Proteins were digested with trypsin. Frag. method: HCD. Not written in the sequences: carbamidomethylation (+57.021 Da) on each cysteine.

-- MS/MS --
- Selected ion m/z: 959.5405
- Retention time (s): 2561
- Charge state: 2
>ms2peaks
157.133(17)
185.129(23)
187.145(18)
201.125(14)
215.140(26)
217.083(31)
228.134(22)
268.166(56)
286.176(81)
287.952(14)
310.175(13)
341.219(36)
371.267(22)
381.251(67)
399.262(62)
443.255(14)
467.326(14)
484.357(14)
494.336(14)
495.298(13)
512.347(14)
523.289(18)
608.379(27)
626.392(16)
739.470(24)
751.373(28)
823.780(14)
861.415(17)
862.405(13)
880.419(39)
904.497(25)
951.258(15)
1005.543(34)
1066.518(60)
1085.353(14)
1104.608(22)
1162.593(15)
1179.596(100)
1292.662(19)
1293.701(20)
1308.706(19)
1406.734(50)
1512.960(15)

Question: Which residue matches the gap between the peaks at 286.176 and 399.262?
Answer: The spacing comes out at 113.086. That corresponds to leucine or isoleucine (L/I), residue mass 113.084.

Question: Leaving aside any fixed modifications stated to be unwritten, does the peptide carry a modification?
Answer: No, there is none to report.

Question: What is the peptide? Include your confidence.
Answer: ALTLINILSVENNNVYK
How sure: 99%
Also possible: none close

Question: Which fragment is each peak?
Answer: 157.133: a2, 185.129: b2, 187.145: int(LT-CO), 201.125: int(LS), 215.140: int(LT), 228.134: int(IN), 268.166: b3-H2O, 286.176: b3, 310.175: y2, 341.219: int(LIN), 371.267: a4, 381.251: b4-H2O, 399.262: b4, 494.336: b5-H2O, 512.347: b5, 523.289: y4, 608.379: b6-H2O, 626.392: b6, 739.470: b7, 751.373: y6, 862.405: y7-H2O, 880.419: y7, 1066.518: y9, 1162.593: y10-NH3, 1179.596: y10, 1406.734: y12

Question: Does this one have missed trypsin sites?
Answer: There are none.

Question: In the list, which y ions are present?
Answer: y2, y4, y6, y7, y9, y10 and y12.

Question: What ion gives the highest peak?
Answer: The peak at m/z 1179.596 belongs to y10, i.e. the last 10 residues (LSVENNNVYK), charge 1+.

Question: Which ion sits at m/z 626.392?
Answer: The peak at m/z 626.392 is assigned to b6, which represents the first 6 residues (ALTLIN), charge 1+.